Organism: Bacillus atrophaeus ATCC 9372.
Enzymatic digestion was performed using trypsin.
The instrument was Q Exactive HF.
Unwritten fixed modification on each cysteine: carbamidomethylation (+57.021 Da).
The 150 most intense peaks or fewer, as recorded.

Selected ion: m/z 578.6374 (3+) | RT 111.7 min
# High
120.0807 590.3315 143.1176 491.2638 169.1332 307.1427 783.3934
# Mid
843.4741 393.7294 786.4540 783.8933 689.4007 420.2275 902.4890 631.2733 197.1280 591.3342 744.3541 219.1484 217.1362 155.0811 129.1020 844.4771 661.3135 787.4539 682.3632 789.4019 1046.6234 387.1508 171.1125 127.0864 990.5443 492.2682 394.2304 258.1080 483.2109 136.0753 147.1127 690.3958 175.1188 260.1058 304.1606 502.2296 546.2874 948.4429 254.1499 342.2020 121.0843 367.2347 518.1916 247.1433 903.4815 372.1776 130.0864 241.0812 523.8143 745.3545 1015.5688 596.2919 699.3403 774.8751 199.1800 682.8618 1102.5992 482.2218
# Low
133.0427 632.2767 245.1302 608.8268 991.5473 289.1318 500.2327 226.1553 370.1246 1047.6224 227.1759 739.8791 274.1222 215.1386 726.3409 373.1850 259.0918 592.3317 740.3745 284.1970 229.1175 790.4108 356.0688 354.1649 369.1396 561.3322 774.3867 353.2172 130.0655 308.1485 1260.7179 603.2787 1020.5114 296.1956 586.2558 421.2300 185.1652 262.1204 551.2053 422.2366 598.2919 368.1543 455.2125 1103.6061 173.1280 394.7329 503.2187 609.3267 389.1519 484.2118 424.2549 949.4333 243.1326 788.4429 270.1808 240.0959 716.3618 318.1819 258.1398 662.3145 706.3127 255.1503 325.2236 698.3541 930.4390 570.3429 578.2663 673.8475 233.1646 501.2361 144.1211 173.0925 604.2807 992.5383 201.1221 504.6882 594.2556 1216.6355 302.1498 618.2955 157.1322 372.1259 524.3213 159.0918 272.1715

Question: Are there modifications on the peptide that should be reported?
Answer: None.

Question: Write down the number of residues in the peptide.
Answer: Residues: 15.

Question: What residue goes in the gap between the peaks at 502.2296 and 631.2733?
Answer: A difference of 129.0437 is observed; it matches glutamate (E), residue mass 129.0426.

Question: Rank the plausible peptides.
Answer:
1) LMQEEIFGPVVALCK (very high, 99%)

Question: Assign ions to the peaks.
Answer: {"120.0807": "F immonium", "121.0843": "F immonium isotope", "127.0864": "int GP-CO", "129.1020": "y1-H2O", "130.0864": "y1-NH3", "133.0427": "C(cam) immonium", "147.1127": "y1", "155.0811": "int GP", "169.1332": "int PV-CO", "197.1280": "int PV", "215.1386": "int EI-CO", "217.1362": "a2", "240.0959": "int QE-H2O", "241.0812": "int EE-H2O", "243.1326": "int EI", "245.1302": "b2", "254.1499": "int GPV", "255.1503": "int GPV isotope", "258.1080": "int QE", "259.0918": "int EE", "260.1058": "int MQ", "270.1808": "int VVA", "274.1222": "int LC", "284.1970": "int VAL", "289.1318": "y2-H2O", "296.1956": "int PVV", "302.1498": "int FGP", "307.1427": "y2", "308.1485": "y2 isotope", "318.1819": "int IFG", "353.2172": "int GPVV", "354.1649": "int EEI-H2O", "367.2347": "int PVVA", "369.1396": "int QEE-H2O", "372.1776": "int EEI", "387.1508": "int QEE", "393.7294": "y7++", "394.2304": "y7++ isotope", "394.7329": "y7++ 2nd isotope", "420.2275": "y3", "421.2300": "y3 isotope", "491.2638": "y4", "492.2682": "y4 isotope", "500.2327": "int QEEI", "501.2361": "int QEEI isotope", "502.2296": "b4", "518.1916": "int MQEE", "590.3315": "y5", "591.3342": "y5 isotope", "603.2787": "a5", "604.2807": "a5 isotope", "631.2733": "b5", "632.2767": "b5 isotope", "689.4007": "y6", "716.3618": "a6", "726.3409": "b6-H2O", "744.3541": "b6", "745.3545": "b6 isotope", "786.4540": "y7", "787.4539": "y7 isotope", "843.4741": "y8", "844.4771": "y8 isotope", "930.4390": "b8-H2O", "948.4429": "b8", "990.5443": "y9", "991.5473": "y9 isotope"}
Probably co-isolated: GISDFNSILKDIEER/3 at m/z 579.30, with b2 171.1125, y1 175.1188, y2 304.1606, y4 546.2874, y5 661.3135, y7 902.4890, y8 1015.5688